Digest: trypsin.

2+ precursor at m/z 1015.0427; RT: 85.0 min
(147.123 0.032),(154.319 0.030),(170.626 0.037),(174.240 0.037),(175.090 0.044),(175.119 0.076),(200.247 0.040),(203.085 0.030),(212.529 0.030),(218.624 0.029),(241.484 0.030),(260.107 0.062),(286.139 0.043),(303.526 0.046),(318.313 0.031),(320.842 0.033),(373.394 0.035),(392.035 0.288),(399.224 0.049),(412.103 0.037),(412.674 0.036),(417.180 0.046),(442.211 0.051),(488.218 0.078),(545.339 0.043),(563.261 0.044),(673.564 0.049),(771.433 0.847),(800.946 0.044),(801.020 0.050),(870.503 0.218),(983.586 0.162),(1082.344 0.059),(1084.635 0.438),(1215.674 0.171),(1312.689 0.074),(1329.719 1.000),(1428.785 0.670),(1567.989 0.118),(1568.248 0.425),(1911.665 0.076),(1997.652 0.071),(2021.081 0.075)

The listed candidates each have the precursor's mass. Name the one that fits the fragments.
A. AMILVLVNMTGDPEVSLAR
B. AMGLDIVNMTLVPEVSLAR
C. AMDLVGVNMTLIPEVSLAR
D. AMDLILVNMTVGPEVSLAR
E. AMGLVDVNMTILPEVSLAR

B, that is, AMGLDIVNMTLVPEVSLAR. Matched b and y ions by option: 4 for A, 12 for B, 4 for C, 4 for D and 5 for E.

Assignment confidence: 0.99
Fragment annotation:
| m/z | ion |
|---|---|
| 175.090 | a2 |
| 175.119 | y1 |
| 203.085 | b2 |
| 260.107 | b3 |
| 286.139 | int. GLD |
| 399.224 | int. GLDI |
| 417.180 | int. MGLD |
| 488.218 | b5 |
| 545.339 | y5 |
| 771.433 | y7 |
| 870.503 | y8 |
| 983.586 | y9 |
| 1084.635 | y10 |
| 1215.674 | y11 |
| 1312.689 | y12-NH3 |
| 1329.719 | y12 |
| 1428.785 | y13 |